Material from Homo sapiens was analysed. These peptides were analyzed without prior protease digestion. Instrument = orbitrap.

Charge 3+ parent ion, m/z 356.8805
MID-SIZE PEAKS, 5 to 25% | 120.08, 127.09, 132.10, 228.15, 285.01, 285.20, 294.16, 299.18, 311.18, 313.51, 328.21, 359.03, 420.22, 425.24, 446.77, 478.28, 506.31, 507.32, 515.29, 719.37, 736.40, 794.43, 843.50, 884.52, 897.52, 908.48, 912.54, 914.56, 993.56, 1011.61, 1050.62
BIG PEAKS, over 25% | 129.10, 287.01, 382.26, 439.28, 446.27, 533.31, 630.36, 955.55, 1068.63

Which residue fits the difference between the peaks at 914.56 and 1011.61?
A difference of 97.05 is observed; it matches proline (P), residue mass 97.05.

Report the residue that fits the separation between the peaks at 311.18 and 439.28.
Delta = 128.10; match: lysine (K) (residue mass 128.09).

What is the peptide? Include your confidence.
GPRKPSSRAL
Reliability: 0.99

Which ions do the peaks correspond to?
a2 at 127.09 | y1 at 132.10 | b3-17 at 294.16 | b3 at 311.18 | int. PRK at 382.26 | b8-17^2 at 425.24 | b4 at 439.28 | y4 at 446.27 | y9^2 at 506.31 | y5-18 at 515.29 | y5 at 533.31 | y6 at 630.36 | y8-17 at 897.52 | y8 at 914.56 | y9 at 1011.61 | parent at 1068.63

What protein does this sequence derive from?
Kelch domain-containing protein 7B (KLHDC7B, Q96G42), residues 197 to 206.

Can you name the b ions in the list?
b3 and b4.

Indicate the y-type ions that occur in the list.
y1, y4, y5, y6, y8 and y9.

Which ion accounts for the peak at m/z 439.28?
m/z 439.28 is b4: the first 4 residues (GPRK), charge 1+.